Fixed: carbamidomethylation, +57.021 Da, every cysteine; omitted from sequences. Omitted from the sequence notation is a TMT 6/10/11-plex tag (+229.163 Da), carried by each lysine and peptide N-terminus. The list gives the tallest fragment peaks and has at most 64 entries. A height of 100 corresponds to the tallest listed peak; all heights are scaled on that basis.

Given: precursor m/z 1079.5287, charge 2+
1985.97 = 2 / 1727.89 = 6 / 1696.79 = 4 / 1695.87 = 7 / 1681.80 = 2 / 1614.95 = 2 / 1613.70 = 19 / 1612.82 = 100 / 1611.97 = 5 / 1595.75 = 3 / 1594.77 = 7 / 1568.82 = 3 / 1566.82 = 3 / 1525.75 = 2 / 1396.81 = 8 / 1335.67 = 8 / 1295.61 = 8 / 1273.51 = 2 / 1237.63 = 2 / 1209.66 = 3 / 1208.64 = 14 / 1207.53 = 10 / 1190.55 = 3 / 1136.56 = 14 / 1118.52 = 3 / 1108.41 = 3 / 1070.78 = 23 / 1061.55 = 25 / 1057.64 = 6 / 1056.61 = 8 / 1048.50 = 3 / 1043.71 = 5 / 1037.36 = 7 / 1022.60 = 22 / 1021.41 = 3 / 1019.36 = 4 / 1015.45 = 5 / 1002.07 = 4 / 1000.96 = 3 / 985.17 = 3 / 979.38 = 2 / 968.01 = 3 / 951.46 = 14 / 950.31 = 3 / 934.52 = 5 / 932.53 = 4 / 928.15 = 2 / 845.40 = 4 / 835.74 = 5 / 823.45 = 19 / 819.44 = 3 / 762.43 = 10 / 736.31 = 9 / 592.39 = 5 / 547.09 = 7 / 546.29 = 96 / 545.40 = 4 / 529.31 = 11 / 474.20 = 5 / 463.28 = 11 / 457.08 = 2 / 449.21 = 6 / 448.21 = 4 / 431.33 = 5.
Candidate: SNDSETSSVAQSGSESK
Probability correct: 0.99
Molecular formula: C80[13C]8H146N22[15N]2O38
Calculated mass: 2157.0439 Da
Mass error: -0.5 ppm
Matched intensity: 78%
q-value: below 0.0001
Observed mass: 2157.043 Da
Peak labels: y2 at 463.28 | y3 at 592.39 | y5 at 736.31 | y6 at 823.45 | y7 at 951.46 | y8 at 1022.60 | y10 at 1208.64 | y11 at 1295.61 | y12 at 1396.81 | y13 at 1525.75 | y14 at 1612.82 | y15 at 1727.89 | b2 at 431.33 | b3 at 546.29 | b5 at 762.43 | b7 at 950.31 | b8 at 1037.36 | b9 at 1136.56 | b10 at 1207.53 | b11 at 1335.67 | b14 at 1566.82 | b15 at 1695.87 | y7-NH3 at 934.52 | y14-H2O at 1594.77 | b3-NH3 at 529.31 | b6-H2O at 845.40 | b7-H2O at 932.53 | b9-H2O at 1118.52 | p-H2O(2+) at 1070.78 | b3 isotope at 547.09 | y10 isotope at 1209.66 | y14 isotope at 1613.70 | b15 isotope at 1696.79

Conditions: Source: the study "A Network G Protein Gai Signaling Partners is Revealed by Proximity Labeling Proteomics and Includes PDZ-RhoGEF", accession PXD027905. Organism(s): Homo sapiens. Reduction with DTT, chloroacetamide alkylation, trypsin digestion, C18 desalting, TMT10plex labeling, pooled, high-pH reversed-phase fractionation into 8 fractions; nano-LC C18 50 cm, Orbitrap Fusion, multinotch SPS-MS3 quantitation. The peptides result from digestion with trypsin. Data were collected with CID fragmentation on Orbitrap Fusion. Fragment tolerance: 0.5 m/z.